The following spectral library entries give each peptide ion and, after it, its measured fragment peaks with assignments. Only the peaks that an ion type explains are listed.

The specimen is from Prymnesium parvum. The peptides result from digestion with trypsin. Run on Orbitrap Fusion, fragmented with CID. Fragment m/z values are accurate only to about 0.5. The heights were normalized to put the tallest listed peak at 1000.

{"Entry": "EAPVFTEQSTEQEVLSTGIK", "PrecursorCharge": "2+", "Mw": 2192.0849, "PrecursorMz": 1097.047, "mzs": [317.11, 505.37, 618.41, 717.40, 756.43, 774.58, 846.51, 902.48, 971.40, 974.68, 975.48, 989.39, 996.99, 1085.62, 1103.44, 1201.50, 1204.67, 1219.64, 1291.77, 1347.67, 1402.71, 1419.70, 1458.78, 1476.56, 1548.79, 1557.72, 1575.83, 1649.66, 1670.73, 1688.77, 1775.96, 1796.83], "intensities": [152, 695, 644, 226, 126, 168, 328, 343, 141, 422, 160, 346, 1000, 177, 216, 115, 371, 261, 902, 150, 235, 695, 109, 153, 453, 214, 214, 442, 121, 326, 215, 287], "annotation": ["y3", "y5", "y6", "y7", "b7-H2O", "b7", "y8", "b8", "b9-H2O", "y9", "y9 isotope", "b9", "y18++", "y10-H2O", "y10", "b11-H2O", "y11", "b11", "y12", "b12", "y13-NH3", "y13", "b13-H2O", "b13", "y14", "b14-H2O", "b14", "y15", "b15-H2O", "b15", "b16", "y16"]}
Confidence: high